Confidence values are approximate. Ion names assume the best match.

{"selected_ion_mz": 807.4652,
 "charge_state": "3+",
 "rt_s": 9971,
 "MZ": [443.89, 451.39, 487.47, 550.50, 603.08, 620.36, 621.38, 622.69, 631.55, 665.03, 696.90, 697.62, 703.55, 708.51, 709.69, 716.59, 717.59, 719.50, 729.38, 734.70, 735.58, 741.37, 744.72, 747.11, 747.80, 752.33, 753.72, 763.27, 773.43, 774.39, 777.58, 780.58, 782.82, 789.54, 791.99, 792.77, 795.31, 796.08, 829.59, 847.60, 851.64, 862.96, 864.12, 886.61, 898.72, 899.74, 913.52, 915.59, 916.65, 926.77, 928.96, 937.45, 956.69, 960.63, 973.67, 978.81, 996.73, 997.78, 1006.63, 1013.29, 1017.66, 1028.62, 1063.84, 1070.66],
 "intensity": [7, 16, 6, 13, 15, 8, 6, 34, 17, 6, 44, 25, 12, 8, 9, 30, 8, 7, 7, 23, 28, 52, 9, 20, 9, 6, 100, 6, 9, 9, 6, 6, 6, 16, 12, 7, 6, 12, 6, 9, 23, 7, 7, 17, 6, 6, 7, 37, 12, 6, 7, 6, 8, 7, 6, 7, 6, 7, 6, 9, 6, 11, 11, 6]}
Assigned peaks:
- 719.50: y(6)
- 915.59: y(8)
- 1028.62: y(9)
- 773.43: b(5)
- 886.61: b(6)
- 973.67: b(7)
- 603.08: b(10)++
- 696.90: b(12)++
- 753.72: b(13)++
- 851.64: b(15)++
- 1013.29: b(18)++
- 1063.84: b(19)++
- 744.72: b(13)-H2O++
- 622.69: y(5) or b(11)-H2O++
- 631.55: b(11)++ or a(4)
- 956.69: b(17)++ or b(7)-NH3
- 916.65: y(8) isotope
Putative peptide: (tmtpro)-GAILNISSGSGMLPVPLLTIY
Certainty: 90%
Molecular formula: C105[13C]7H187N23[15N]2O31S; Theoretical neutral mass: 2419.3721 Da; Matched intensity: 43%; Bond coverage: 9 of 20; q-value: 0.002; Source protein: Very-long-chain 3-oxoacyl-CoA reductase (HSD17B12, Q53GQ0); Protein positions: 182-202; Measured neutral mass: 2419.374 Da; Cleavage: one end was not made by the enzyme; Residues whose order the peaks leave open: G1-N5, S8-S10, G11-M12, P14-V15, P16-L18, I20-Y21

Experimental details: Material from Homo sapiens was analysed. Digested with trypsin. MS instrument: Orbitrap Fusion Lumos | fragmentation: CID. Fragment masses are of low resolution, good to about 0.5 m/z.